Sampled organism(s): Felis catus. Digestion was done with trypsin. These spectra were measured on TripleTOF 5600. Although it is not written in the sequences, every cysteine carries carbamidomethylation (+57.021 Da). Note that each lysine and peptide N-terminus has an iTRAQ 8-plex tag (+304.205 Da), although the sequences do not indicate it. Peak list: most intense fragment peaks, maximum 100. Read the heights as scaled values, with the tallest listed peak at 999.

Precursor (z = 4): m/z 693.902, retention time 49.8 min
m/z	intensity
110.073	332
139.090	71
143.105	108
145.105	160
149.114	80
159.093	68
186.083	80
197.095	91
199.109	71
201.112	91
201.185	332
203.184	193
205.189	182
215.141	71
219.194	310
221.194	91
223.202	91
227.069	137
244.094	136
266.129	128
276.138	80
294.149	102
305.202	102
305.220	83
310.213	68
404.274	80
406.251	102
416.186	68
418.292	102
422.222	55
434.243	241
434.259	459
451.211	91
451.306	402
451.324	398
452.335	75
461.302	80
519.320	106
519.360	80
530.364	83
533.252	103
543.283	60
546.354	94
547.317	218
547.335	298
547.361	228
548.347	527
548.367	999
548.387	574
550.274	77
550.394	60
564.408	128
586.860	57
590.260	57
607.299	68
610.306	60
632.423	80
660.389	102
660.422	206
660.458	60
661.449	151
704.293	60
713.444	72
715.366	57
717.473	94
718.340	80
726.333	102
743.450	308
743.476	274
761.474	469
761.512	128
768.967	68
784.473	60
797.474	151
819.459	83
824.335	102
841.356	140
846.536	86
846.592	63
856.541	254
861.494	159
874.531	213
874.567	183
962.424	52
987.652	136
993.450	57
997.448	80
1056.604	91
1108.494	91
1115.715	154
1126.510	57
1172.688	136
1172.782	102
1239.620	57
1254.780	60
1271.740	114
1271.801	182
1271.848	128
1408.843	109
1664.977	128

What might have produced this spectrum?
1. EILTLLQGVHQGAGFQDIPK (confidence 99%)

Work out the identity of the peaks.
548.367 y(2)+ | 761.474 b(4)+ | 434.259 b(1)+ | 451.324 y(1)+ | 110.073 Imm-H | 743.450 b(4)-H2O+ | 547.335 b(2)+ | 856.541 b(5)-H2O+ | 660.422 b(3)+ | 874.567 b(5)+ | 1271.801 b(9)+ | 861.494 b(14)++ | 1115.715 b(7)+ | 797.474 b(12)++ | 661.449 y(3)+ | 987.652 b(6)+ | 1664.977 b(13)+ | 1408.843 b(10)+ | 530.364 y(2)-H2O+ | 276.138 int(AGF) | 632.423 a(3)+ | 768.967 b(11)++ | 1254.780 b(9)-NH3+

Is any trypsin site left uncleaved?
There are none.

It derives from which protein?
Translin (TSN, A0ABI7WKY2), residues 37 to 56.

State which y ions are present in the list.
y1, y2 and y3.

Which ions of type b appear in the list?
b1, b2, b3, b4, b5, b6, b7, b9, b10, b11, b12, b13 and b14.